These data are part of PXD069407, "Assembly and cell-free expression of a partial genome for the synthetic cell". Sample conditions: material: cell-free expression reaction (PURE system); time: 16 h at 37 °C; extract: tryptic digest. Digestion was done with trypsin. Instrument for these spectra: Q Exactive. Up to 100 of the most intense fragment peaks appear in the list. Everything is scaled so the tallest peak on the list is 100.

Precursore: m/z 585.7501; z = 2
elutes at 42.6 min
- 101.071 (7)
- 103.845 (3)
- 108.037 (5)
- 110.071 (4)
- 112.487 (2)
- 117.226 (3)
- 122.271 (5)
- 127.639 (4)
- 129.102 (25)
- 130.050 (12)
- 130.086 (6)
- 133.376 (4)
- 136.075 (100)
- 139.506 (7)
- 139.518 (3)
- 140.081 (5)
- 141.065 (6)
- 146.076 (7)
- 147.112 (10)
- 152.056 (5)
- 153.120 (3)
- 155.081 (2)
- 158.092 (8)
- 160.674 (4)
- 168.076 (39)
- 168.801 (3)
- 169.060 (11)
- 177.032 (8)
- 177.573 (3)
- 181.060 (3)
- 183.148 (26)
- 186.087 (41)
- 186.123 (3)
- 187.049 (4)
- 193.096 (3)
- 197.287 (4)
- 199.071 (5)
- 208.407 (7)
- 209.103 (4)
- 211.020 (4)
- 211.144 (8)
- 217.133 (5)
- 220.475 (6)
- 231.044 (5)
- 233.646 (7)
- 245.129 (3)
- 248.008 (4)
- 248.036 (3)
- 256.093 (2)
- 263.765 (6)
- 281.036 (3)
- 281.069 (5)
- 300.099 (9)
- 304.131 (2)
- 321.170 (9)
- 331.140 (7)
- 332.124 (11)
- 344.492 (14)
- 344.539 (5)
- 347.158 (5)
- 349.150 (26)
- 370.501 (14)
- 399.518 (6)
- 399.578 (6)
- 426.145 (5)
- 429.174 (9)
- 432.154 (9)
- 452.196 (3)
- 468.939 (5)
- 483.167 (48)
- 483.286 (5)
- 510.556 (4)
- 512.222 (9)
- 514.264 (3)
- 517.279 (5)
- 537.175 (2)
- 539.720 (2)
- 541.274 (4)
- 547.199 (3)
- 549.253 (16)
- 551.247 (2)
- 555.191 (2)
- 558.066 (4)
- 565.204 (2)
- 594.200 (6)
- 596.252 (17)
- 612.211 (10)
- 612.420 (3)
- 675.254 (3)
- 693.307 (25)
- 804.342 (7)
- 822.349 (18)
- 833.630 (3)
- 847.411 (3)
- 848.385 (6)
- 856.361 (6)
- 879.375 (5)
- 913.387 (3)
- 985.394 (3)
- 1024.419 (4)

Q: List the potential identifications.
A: QGYPIGC(+305.07)K (90%)

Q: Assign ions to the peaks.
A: a1 (101.071); y1-18 (129.102); y1-17 (130.086); immonium Y (136.075); y1 (147.112); a2 (158.092); b2-18 (168.076); b2-17 (169.060); b2 (186.087); b3-18 (331.140); b3-17 (332.124); b3 (349.150); b4-17 (429.174); y2-18 (537.175); b5-18 (541.274); y2 (555.191); y3-18 (594.200); y3 (612.211); y5 (822.349)